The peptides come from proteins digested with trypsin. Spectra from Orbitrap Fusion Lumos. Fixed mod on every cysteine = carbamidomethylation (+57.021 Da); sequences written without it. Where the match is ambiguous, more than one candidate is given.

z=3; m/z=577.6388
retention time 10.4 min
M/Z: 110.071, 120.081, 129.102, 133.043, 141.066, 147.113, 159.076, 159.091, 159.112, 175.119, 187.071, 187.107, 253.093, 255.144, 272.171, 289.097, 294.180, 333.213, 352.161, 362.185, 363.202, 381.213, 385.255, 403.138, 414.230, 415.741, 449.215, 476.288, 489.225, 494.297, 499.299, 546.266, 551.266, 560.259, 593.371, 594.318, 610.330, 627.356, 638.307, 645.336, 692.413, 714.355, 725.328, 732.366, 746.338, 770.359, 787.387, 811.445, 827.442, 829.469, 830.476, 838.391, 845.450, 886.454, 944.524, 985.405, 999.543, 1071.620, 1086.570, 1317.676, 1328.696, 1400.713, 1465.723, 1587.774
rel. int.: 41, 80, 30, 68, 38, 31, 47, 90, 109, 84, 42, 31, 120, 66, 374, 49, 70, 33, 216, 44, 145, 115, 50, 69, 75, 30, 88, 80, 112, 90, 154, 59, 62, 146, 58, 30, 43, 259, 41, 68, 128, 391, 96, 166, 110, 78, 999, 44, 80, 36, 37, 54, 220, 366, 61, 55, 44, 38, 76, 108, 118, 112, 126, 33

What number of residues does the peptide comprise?
Residue count: 15.

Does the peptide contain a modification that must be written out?
Modifications to report: none.

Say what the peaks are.
y(1) 175.119
y(2) 272.171
y(3) 385.255
y(4) 499.299
y(5) 627.356
y(6) 787.387
y(7) 886.454
y(8) 999.543
y(9) 1086.570
b(2) 253.093
b(3) 352.161
b(4) 449.215
b(5) 546.266
b(6) 645.336
b(7) 732.366
b(8) 845.450
b(9) 944.524
y(2)-17 255.144
y(5)-17 610.330
y(6)-17 770.359
b(7)-18 714.355
b(8)-18 827.442
internal VS-28 159.112
internal VS 187.107
internal CQ 289.097
internal VPP 294.180
internal PPVS 381.213
internal CQN 403.138
internal PPVSL 494.297
immonium H 110.071
immonium C(cam) 133.043

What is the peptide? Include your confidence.
DHVPPVSLVCQNIPR
Confidence in the match: confident, 99%

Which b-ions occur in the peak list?
b2, b3, b4, b5, b6, b7, b8 and b9.

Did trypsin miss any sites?
There are none.

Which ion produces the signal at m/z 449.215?
The peak at m/z 449.215 comes from b(4), that is, the first 4 residues (DHVP), charge 1+.